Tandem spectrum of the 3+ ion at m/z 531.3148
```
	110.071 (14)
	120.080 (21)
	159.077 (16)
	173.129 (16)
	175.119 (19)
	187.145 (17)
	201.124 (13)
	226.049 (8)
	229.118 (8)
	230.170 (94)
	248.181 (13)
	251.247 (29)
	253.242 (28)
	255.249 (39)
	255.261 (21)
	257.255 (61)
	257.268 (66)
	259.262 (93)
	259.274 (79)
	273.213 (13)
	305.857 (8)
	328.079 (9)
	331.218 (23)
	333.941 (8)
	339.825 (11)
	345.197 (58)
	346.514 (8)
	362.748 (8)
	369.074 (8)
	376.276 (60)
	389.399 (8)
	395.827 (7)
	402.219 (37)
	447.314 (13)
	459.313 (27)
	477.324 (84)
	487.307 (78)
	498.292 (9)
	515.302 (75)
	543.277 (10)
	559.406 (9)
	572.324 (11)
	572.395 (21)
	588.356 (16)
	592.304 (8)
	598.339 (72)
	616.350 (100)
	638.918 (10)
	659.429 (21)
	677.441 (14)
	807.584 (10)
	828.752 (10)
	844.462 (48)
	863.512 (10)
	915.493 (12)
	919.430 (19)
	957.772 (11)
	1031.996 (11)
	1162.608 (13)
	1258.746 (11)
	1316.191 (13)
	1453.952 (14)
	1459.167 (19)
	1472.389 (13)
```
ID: [+229.1629]-N[+0.9840]GITIDASITK[+229.1629]
Confidence in the match: toss-up
Also possible: [+229.1629]-N[+0.9840]GITIDASLTK[+229.1629] [toss-up]
Neutral mass: 1590.923 Da
Ions assigned (first sequence): {"616.350": "b4", "230.170": "cleaved tag", "477.324": "y2", "487.307": "a3", "515.302": "b3", "598.339": "b4-H2O", "376.276": "y1", "345.197": "b1", "844.462": "b6", "402.219": "b2", "459.313": "y2-H2O", "659.429": "y4-H2O", "572.395": "y3-H2O", "159.077": "int. AS", "588.356": "a4", "173.129": "int. SI-CO", "677.441": "y4", "201.124": "int. SI", "915.493": "b7", "863.512": "y6", "229.118": "int. ID"}

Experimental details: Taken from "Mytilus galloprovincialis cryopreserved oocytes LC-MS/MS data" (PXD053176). Source species: Mytilus galloprovincialis. Recorded for this sample: material: oocytes; multiplexed conditions: seawater control, DMSO 1.5 M, ethylene glycol 1.5 M, each cryoprotectant with flash freezing or monitored slow freezing; fraction: 4. Proteolysis was carried out with trypsin. The measurements were made on LTQ Orbitrap Elite.